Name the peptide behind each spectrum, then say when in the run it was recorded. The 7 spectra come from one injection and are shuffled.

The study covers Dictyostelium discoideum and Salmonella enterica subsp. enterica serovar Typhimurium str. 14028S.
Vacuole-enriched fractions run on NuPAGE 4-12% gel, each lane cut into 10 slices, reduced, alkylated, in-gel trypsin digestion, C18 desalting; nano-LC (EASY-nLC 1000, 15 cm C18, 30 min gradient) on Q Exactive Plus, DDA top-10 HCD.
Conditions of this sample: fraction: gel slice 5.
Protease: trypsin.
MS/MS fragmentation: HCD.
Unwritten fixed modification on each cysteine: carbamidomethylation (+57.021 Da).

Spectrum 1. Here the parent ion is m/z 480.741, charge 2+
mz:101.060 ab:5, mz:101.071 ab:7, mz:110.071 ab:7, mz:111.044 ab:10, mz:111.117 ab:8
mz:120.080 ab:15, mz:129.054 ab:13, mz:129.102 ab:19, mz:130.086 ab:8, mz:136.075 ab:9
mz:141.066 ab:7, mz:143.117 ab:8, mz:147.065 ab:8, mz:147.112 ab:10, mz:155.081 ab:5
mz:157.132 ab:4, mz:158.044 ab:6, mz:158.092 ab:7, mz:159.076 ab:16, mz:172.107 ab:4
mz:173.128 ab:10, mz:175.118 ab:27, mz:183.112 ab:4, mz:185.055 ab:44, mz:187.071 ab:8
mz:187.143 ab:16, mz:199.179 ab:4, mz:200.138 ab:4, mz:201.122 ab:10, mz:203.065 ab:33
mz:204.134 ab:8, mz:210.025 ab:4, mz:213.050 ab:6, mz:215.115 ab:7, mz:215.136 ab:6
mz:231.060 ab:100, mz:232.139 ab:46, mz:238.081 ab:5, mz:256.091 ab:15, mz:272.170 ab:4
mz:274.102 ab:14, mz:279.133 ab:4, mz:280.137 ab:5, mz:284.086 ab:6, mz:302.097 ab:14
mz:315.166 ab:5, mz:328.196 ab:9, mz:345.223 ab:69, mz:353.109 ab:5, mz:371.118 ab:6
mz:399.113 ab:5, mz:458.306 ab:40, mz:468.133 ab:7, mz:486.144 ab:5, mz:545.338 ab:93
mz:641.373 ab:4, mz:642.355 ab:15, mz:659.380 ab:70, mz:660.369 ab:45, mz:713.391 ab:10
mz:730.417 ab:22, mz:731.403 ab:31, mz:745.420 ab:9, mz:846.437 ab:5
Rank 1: DDANSIIGR [0.99]
Explained peaks:
175.12 → y1
232.14 → y2
345.22 → y3
458.31 → y4
545.34 → y5
659.38 → y6
730.42 → y7
231.06 → b2
302.10 → b3
158.09 → y1-NH3
215.12 → y2-NH3
328.20 → y3-NH3
641.37 → y6-H2O
642.36 → y6-NH3
713.39 → y7-NH3
213.05 → b2-H2O
284.09 → b3-H2O
399.11 → b4-NH3
486.14 → b5-NH3
203.07 → a2
274.10 → a3
159.08 → internal-DA-CO
173.13 → internal-SI-CO
183.11 → internal-SI-H2O
187.07 → internal-DA
201.12 → internal-SI
315.17 → internal-NSI
RT (min): 10.0

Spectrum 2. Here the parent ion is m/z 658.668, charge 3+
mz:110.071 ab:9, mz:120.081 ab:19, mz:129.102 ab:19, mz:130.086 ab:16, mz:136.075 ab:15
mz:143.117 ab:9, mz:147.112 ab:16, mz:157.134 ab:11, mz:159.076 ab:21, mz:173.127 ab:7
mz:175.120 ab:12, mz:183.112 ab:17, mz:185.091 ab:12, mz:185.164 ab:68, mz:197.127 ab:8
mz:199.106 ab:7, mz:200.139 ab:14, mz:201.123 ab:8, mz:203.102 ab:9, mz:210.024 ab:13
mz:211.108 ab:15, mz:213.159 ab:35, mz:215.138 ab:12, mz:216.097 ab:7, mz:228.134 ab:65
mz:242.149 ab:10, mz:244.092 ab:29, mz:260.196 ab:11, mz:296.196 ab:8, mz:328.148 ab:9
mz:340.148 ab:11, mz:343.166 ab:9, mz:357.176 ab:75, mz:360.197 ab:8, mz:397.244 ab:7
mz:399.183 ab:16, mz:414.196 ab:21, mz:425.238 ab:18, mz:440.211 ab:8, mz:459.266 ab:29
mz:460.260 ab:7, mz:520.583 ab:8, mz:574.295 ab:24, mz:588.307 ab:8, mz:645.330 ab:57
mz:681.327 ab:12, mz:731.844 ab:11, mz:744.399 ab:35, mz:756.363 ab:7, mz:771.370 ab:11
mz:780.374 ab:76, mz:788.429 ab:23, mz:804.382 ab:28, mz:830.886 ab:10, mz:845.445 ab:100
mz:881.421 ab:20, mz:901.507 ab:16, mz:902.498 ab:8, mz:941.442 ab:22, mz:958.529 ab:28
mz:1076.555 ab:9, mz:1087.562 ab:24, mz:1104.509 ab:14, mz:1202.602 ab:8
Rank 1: IVTTPTGSLYHGEELNSR [0.99]
Explained peaks:
175.12 → y1
804.38 → y7
941.44 → y8
1104.51 → y9
681.33 → y12^2+
731.84 → y13^2+
780.37 → y14^2+
830.89 → y15^2+
881.42 → y16^2+
213.16 → b2
771.37 → y14-H2O^2+
296.20 → b3-H2O
397.24 → b4-H2O
185.16 → a2
357.18 → internal-ELN
110.07 → immonium H
136.08 → immonium Y
RT (min): 10.8

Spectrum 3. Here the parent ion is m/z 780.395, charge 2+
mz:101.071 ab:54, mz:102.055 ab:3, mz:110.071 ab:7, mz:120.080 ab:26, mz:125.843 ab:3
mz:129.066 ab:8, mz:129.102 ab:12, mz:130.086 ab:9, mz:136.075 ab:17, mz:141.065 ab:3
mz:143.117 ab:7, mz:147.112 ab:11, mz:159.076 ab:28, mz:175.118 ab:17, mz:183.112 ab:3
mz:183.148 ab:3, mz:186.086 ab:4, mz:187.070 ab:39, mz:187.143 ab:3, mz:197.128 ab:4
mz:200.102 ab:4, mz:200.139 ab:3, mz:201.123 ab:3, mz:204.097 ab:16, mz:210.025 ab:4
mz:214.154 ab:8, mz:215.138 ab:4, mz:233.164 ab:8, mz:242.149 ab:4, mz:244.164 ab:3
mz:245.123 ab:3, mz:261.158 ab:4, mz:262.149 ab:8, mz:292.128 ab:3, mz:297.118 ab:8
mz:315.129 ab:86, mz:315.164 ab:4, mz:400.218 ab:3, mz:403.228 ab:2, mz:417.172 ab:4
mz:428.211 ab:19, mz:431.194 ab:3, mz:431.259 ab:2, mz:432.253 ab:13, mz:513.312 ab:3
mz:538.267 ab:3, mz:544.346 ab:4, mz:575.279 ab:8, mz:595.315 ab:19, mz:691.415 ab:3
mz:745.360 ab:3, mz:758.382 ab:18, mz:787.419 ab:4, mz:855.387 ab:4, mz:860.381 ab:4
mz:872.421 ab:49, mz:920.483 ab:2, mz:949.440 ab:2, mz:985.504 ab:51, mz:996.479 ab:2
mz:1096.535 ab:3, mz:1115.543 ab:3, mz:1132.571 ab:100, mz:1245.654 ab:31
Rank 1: DAQIFINYYGLSR [0.99]
Explained peaks:
175.12 → y1
262.15 → y2
432.25 → y4
595.32 → y5
758.38 → y6
872.42 → y7
985.50 → y8
1132.57 → y9
1245.65 → y10
187.07 → b2
315.13 → b3
428.21 → b4
575.28 → b5
245.12 → y2-NH3
855.39 → y7-NH3
1115.54 → y9-NH3
297.12 → b3-H2O
159.08 → a2
400.22 → a4
183.11 → internal-LS-H2O
200.10 → internal-AQ
201.12 → internal-LS
214.15 → internal-QI-CO
233.16 → internal-IF-CO
242.15 → internal-QI
261.16 → internal-IF
538.27 → internal-FINY
101.07 → immonium Q
120.08 → immonium F
136.08 → immonium Y
RT (min): 18.7

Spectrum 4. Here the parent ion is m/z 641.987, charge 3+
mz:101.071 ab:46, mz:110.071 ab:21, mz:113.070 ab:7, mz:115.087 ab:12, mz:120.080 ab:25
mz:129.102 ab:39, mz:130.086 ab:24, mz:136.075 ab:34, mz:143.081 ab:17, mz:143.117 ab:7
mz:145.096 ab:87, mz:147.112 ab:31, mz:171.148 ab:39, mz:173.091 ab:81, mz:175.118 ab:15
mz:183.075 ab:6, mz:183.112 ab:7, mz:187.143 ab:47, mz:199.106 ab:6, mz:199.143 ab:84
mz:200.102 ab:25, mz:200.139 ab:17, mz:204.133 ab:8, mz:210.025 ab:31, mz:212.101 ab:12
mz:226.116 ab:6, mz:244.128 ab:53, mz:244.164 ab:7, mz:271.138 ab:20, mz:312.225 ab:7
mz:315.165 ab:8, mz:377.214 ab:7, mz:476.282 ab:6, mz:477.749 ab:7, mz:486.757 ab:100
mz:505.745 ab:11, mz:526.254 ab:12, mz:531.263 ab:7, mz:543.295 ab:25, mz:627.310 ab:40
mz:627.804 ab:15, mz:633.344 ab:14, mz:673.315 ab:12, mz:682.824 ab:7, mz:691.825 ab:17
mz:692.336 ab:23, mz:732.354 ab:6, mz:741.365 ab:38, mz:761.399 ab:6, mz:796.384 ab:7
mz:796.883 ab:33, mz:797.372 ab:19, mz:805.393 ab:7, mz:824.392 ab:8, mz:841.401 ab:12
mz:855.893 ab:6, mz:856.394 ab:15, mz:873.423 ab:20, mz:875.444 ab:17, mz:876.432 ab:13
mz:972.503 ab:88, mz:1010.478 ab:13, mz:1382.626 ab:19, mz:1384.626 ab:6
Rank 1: TAAAQVEGSVHSLFSYEK [0.99]
Explained peaks:
147.11 → y1
526.25 → y4
673.32 → y5
873.42 → y7
1010.48 → y8
505.75 → y8^2+
627.31 → y11^2+
691.83 → y12^2+
741.37 → y13^2+
805.39 → y14^2+
876.43 → y16^2+
173.09 → b2
244.13 → b3
315.17 → b4
129.10 → y1-H2O
130.09 → y1-NH3
856.39 → y7-NH3
682.82 → y12-H2O^2+
732.35 → y13-H2O^2+
796.38 → y14-H2O^2+
796.88 → y14-NH3^2+
226.12 → b3-H2O
797.37 → b9-H2O
145.10 → a2
115.09 → internal-AA-CO
143.08 → internal-AA
200.10 → internal-AQ
271.14 → internal-AAQ
101.07 → immonium Q
110.07 → immonium H
120.08 → immonium F
136.08 → immonium Y
Likely also present: VVLPNGDIVTTR (2+, m/z 642.37): y1 175.12, b2 199.14, b3 312.23, y3 377.21, y4 476.28, y9 972.50
RT (min): 13.0

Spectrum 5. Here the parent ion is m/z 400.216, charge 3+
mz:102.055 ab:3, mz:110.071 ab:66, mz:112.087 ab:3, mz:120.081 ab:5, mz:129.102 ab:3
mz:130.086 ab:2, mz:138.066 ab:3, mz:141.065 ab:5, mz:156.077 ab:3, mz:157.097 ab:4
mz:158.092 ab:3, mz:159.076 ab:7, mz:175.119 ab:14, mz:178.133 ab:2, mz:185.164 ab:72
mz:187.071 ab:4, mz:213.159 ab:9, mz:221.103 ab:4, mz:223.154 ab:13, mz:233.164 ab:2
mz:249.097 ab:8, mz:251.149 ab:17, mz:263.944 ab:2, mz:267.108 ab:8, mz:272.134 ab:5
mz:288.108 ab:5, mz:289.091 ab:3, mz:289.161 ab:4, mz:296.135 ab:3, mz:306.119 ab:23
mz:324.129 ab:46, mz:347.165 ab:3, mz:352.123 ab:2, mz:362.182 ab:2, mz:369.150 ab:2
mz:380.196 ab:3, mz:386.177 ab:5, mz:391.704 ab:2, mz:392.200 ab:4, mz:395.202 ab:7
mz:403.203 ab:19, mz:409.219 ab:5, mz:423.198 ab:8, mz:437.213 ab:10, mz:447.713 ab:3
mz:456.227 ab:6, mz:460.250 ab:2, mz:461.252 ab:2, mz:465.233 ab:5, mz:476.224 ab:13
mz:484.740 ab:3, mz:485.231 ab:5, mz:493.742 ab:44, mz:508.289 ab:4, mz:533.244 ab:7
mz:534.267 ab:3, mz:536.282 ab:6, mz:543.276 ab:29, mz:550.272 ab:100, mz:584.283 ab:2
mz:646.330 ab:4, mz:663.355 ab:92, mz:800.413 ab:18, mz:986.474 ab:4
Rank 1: LVGEHLFNNR [0.99]
Explained peaks:
175.12 → y1
289.16 → y2
403.20 → y3
550.27 → y4
663.36 → y5
800.41 → y6
465.23 → y7^2+
986.47 → y8
493.74 → y8^2+
543.28 → y9^2+
213.16 → b2
536.28 → b5
158.09 → y1-NH3
272.13 → y2-NH3
386.18 → y3-NH3
533.24 → y4-NH3
646.33 → y5-NH3
392.20 → y6-NH3^2+
456.23 → y7-H2O^2+
484.74 → y8-H2O^2+
485.23 → y8-NH3^2+
534.27 → y9-H2O^2+
185.16 → a2
508.29 → a5
129.10 → internal-VG-CO
157.10 → internal-VG
159.08 → internal-GE-CO
187.07 → internal-GE
223.15 → internal-HL-CO
249.10 → internal-EH-H2O
251.15 → internal-HL
267.11 → internal-EH
306.12 → internal-GEH-H2O
324.13 → internal-GEH
423.20 → internal-VGEH
437.21 → internal-GEHL
102.06 → immonium E
110.07 → immonium H
112.09 → immonium R-NH3
120.08 → immonium F
RT (min): 9.8

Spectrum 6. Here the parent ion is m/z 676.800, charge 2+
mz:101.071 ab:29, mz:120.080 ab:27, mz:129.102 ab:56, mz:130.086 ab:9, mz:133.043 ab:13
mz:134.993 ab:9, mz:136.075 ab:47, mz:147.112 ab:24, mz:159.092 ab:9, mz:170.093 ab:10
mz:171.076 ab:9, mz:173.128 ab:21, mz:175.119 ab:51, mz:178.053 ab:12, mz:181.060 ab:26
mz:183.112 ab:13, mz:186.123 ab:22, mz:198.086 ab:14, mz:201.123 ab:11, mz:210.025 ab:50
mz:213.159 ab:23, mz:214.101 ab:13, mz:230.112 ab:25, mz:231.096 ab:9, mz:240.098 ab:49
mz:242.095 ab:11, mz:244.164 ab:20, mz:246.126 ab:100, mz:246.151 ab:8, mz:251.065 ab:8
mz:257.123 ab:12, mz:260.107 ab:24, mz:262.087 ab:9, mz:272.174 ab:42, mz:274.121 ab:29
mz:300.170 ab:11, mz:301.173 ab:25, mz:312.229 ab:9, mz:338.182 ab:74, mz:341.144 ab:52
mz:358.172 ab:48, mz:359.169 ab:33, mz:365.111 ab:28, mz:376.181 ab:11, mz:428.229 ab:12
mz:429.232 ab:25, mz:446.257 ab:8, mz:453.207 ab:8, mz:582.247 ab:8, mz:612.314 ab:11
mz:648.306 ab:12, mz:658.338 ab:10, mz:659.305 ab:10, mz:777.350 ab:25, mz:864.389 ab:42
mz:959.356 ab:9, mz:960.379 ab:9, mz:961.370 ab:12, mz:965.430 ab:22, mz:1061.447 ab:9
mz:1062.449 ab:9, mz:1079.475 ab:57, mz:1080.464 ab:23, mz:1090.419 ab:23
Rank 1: CLNTSECEIAR [0.99]
Explained peaks:
175.12 → y1
648.31 → y5
777.35 → y6
864.39 → y7
965.43 → y8
1079.48 → y9
274.12 → b2
1061.45 → y9-H2O
1062.45 → y9-NH3
1090.42 → b9-NH3
133.04 → a1
246.13 → a2
RT (min): 9.0

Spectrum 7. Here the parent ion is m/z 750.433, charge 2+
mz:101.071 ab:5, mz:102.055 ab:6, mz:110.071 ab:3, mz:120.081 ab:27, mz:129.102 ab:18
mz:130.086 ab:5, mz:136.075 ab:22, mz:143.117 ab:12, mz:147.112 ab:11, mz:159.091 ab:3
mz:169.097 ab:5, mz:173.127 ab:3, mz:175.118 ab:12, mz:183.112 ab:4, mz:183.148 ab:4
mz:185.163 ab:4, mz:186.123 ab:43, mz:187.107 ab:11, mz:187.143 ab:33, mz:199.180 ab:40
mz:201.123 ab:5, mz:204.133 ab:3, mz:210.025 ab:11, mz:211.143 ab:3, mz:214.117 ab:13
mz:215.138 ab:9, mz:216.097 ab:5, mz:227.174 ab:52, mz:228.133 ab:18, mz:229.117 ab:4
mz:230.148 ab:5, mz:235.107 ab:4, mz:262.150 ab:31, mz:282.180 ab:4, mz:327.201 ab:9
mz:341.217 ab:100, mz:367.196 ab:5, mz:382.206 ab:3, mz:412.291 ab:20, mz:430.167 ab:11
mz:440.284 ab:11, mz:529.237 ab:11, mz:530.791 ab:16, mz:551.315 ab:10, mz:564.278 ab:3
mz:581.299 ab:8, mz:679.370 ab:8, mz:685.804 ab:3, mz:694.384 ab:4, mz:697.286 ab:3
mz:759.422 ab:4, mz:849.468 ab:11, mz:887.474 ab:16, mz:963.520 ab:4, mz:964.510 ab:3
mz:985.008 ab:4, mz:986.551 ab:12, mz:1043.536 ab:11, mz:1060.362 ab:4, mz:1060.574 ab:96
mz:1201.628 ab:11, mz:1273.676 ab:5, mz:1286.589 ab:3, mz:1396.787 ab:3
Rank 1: LLNVPNGLQALGYK [0.98]
Explained peaks:
147.11 → y1
367.20 → y3
551.32 → y5
679.37 → y6
963.52 → y9
1060.57 → y10
530.79 → y10^2+
1273.68 → y12
227.17 → b2
341.22 → b3
440.28 → b4
129.10 → y1-H2O
130.09 → y1-NH3
1043.54 → y10-NH3
199.18 → a2
412.29 → a4
186.12 → internal-NV-CO
214.12 → internal-NV
228.13 → internal-LN
327.20 → internal-LNV
382.21 → internal-PNGL
581.30 → internal-PNGLQA
101.07 → immonium Q
136.08 → immonium Y
RT (min): 17.7